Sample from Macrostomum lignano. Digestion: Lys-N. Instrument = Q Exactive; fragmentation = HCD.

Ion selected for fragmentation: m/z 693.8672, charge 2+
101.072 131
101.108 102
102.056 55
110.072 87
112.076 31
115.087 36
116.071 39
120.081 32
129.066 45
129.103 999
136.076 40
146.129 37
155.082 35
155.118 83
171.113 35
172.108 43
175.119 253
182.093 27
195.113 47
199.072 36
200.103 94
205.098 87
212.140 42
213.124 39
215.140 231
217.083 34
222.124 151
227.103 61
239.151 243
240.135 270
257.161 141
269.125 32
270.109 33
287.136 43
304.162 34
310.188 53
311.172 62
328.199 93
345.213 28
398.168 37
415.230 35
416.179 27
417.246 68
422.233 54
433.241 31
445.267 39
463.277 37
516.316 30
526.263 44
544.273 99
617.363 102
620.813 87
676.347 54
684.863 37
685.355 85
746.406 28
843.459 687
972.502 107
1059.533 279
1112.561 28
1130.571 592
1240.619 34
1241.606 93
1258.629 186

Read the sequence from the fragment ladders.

The precursor m/z of 693.8672 at charge 2+ translates to a neutral mass of 1385.720 Da.

y ions in order from the C-terminus, measured from water plus a proton (19.018):
y1 175.119: +156.101 = R
y2 304.162: +129.043 = E
y3 417.246: +113.084 = L/I
y4 516.316: +99.070 = V
y5 617.363: +101.047 = T
y6 746.406: +129.043 = E
y7 843.459: +97.053 = P
y8 972.502: +129.043 = E
y9 1059.533: +87.031 = S
y10 1130.571: +71.038 = A
y11 1258.629: +128.058 = Q
Whole peptide (MH+) minus the last y ion: 128.10 = K

b ions: N-terminus first, starting mass one proton (1.007):
b2 257.161: +256.154 = tentatively K + Q, order unknown
b3 328.199: +71.038 = A
b4 415.230: +87.031 = S
b5 544.273: +129.043 = E

For the matched peptide, KQASEPETVIER, the calculated mass is 1385.715 Da. These steps cannot tell L from I.

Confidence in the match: almost certain
Peak annotations:
101.072 → Q immonium
101.108 → a1
102.056 → E immonium
172.108 → int QA-CO
175.119 → y1
199.072 → int SE-H2O
200.103 → int QA
217.083 → int SE
227.103 → int EP
239.151 → b2-H2O
240.135 → b2-NH3
257.161 → b2
287.136 → y2-NH3
304.162 → y2
310.188 → b3-H2O
311.172 → b3-NH3
328.199 → b3
415.230 → b4
416.179 → int QASE
417.246 → y3
422.233 → y7++
516.316 → y4
526.263 → b5-H2O
544.273 → b5
617.363 → y5
620.813 → y11-H2O++
684.863 → p-H2O++
685.355 → p-NH3++
746.406 → y6
843.459 → y7
972.502 → y8
1059.533 → y9
1112.561 → y10-H2O
1130.571 → y10
1240.619 → y11-H2O
1241.606 → y11-NH3
1258.629 → y11